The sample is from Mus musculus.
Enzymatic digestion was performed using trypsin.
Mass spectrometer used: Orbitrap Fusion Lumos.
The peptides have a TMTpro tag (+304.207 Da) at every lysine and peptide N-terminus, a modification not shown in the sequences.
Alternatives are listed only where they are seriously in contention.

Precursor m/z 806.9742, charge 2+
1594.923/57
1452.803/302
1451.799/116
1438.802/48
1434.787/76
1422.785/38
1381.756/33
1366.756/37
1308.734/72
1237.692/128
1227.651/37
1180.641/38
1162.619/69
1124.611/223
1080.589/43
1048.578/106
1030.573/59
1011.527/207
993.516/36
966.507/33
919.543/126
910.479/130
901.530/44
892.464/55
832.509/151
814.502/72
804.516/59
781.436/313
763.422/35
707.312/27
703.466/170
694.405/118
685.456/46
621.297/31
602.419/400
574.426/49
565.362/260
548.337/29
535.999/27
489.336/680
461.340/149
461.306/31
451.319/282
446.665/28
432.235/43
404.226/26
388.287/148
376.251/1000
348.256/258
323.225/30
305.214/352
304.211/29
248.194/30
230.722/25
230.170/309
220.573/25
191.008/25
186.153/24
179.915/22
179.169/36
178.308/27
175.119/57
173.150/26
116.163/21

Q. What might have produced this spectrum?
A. AILTESENK
How sure: 0.99

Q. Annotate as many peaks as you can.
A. 305.214 tag ion, 348.256 a1, 376.251 b1, 451.319 y1, 461.340 a2, 489.336 b2, 548.337 y2-NH3, 565.362 y2, 574.426 a3, 602.419 b3, 685.456 b4-H2O, 694.405 y3, 703.466 b4, 763.422 y4-H2O, 781.436 y4, 804.516 a5, 814.502 b5-H2O, 832.509 b5, 892.464 y5-H2O, 901.530 b6-H2O, 910.479 y5, 919.543 b6, 993.516 y6-H2O, 1011.527 y6, 1030.573 b7-H2O, 1048.578 b7, 1124.611 y7, 1162.619 b8, 1237.692 y8